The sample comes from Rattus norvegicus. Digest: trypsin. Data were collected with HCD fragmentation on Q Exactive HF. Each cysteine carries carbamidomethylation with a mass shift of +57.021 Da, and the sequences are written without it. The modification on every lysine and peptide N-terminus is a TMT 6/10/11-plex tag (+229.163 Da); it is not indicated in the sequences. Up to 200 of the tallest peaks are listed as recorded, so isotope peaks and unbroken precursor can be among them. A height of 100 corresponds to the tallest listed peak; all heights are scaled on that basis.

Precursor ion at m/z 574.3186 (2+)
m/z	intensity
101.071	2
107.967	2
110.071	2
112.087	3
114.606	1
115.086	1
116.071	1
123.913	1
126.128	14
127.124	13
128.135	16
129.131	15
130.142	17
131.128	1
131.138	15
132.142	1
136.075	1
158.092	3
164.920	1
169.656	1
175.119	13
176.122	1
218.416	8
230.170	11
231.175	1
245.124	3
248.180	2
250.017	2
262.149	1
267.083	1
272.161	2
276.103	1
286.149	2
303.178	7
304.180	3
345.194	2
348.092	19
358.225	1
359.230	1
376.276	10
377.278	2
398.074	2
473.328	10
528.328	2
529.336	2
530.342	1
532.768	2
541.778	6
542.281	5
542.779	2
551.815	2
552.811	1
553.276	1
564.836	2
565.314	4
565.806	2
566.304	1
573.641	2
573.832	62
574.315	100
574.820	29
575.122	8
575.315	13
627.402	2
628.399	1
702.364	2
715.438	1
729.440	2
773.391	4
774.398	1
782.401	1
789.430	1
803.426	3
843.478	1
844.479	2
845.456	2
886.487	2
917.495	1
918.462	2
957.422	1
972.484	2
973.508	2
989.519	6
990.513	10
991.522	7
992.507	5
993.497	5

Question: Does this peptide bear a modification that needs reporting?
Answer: None.

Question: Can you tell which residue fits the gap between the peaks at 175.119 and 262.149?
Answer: Spacing 87.030 -> serine (S), residue mass 87.032.

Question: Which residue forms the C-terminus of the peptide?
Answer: Arginine, symbol R.

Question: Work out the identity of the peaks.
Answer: 101.071 [immonium Q], 112.087 [immonium R-NH3], 126.128 [reporter], 127.124 [reporter], 128.135 [reporter], 129.131 [reporter], 130.142 [reporter], 131.138 [reporter], 132.142 [reporter iso1], 158.092 [y1-NH3], 175.119 [y1], 176.122 [y1 iso1], 230.170 [whole tag], 231.175 [whole tag iso1], 245.124 [y2-NH3], 262.149 [y2], 272.161 [internal-ALS], 345.194 [b1], 565.314 [precursor-H2O++], 565.806 [precursor-NH3++], 566.304 [precursor-NH3++ iso1], 574.315 [precursor++], 574.820 [precursor++ iso1], 702.364 [b4], 773.391 [b5], 774.398 [b5 iso1], 803.426 [y7], 886.487 [b6], 973.508 [b7]

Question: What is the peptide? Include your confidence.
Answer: DTQQALSR, 95%

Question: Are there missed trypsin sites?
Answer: There are none.